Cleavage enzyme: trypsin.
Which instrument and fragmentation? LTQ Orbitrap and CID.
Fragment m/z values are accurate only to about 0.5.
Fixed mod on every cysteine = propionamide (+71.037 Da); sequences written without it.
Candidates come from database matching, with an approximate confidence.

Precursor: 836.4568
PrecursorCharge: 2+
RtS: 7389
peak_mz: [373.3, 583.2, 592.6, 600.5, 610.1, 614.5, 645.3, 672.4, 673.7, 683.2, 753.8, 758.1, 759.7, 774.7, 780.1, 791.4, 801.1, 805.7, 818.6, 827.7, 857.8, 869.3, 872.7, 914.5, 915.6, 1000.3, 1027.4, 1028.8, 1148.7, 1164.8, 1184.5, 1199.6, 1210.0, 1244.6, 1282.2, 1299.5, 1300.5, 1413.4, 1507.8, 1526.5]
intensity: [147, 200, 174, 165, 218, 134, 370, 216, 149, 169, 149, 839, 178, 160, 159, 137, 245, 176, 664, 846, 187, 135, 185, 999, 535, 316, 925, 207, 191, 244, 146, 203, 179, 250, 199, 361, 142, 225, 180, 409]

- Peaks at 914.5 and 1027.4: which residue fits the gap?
  Gap of 112.9 observed, consistent with residue mass 113.1 for leucine or isoleucine (L/I).

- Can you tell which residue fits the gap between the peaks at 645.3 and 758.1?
  Gap of 112.8 observed, consistent with residue mass 113.1 for leucine or isoleucine (L/I).

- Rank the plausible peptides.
  1. GTDFSHILEIADLLK, probability 0.99

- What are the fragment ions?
  - y8, 914.5
- y9, 1027.4
- precursor-H2O(2+), 827.7
- b7, 758.1
- y8+i, 915.6
- b6, 645.3
- b12, 1299.5
- b9, 1000.3
- y10, 1164.8
- y6, 672.4
- y10(2+), 583.2
- b14-H2O, 1507.8
- y3, 373.3
- b11, 1184.5
- b12+i, 1300.5

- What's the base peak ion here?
  Peak at m/z 914.5, assigned y8: the last 8 residues (LEIADLLK), charge 1+.

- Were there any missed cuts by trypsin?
  The peptide contains none.

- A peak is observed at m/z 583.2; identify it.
  Peak at m/z 583.2, assigned y10(2+): the last 10 residues (HILEIADLLK), charge 2+.

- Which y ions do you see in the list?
  y3, y6, y8, y9 and y10.